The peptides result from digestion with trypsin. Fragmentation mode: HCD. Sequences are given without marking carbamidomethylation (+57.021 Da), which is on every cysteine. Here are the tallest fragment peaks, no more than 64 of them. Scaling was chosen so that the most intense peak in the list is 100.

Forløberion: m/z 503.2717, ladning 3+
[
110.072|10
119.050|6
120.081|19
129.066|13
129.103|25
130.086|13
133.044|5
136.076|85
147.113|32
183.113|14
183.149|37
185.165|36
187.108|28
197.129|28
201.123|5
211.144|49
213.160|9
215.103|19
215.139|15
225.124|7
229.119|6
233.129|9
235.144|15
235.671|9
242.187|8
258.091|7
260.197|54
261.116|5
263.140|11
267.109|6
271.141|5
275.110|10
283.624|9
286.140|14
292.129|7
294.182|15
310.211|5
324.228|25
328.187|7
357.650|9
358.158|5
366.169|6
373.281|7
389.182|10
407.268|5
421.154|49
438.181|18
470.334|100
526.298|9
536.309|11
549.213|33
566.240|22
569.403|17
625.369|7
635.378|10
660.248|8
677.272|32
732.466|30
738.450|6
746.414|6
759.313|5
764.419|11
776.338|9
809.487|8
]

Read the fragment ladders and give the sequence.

Neutral mass 1506.793 Da (precursor m/z 503.2717, 3+).

Here is the y series, read from the C-terminus and starting from water plus a proton (19.018):
y1 147.113: +128.095 = K
y2 260.197: +113.084 = L/I
y3 373.281: +113.084 = L/I
y4 470.334: +97.053 = P
y5 569.403: +99.069 = V
y6 732.466: +163.063 = Y
Interval from the last y ion to the full peptide (MH+): 775.33 = a stretch that the mass alone does not identify

b series read N-terminus first; origin at a proton (1.007):
b2 258.091: +257.084 = a gap that may be C(+57.02) + P, or E + Q (this step gives no order)
b3 421.154: +163.063 = Y
b4 549.213: +128.059 = Q
b5 677.272: +128.059 = Q
b6 776.338: +99.066 = V

Putting the steps together: [257.084 Da]YQQVYVPLLK. This is not a full sequence. L is written for L/I.

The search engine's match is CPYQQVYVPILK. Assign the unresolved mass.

257.084: C[+57.0215]P, 257.083 by calculation
Peptide mass: 1506.790 Da (calculated).

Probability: 99%
Peaks accounted for:
| m/z | ion |
|---|---|
| 129.103 | y_1-H2O |
| 130.086 | y_1-NH3 |
| 133.044 | a_1 |
| 136.076 | imm. Y |
| 147.113 | y_1 |
| 183.149 | int. PI-CO |
| 197.129 | int. VP |
| 211.144 | int. PI |
| 235.144 | int. VY-CO |
| 235.671 | y_4++ |
| 242.187 | y_2-H2O |
| 258.091 | b_2 |
| 260.197 | y_2 |
| 263.140 | int. VY |
| 292.129 | int. YQ |
| 310.211 | int. VPI |
| 324.228 | int. PIL |
| 373.281 | y_3 |
| 389.182 | int. PYQ |
| 421.154 | b_3 |
| 470.334 | y_4 |
| 549.213 | b_4 |
| 569.403 | y_5 |
| 660.248 | b_5-NH3 |
| 677.272 | b_5 |
| 732.466 | y_6 |
| 759.313 | b_6-NH3 |
| 776.338 | b_6 |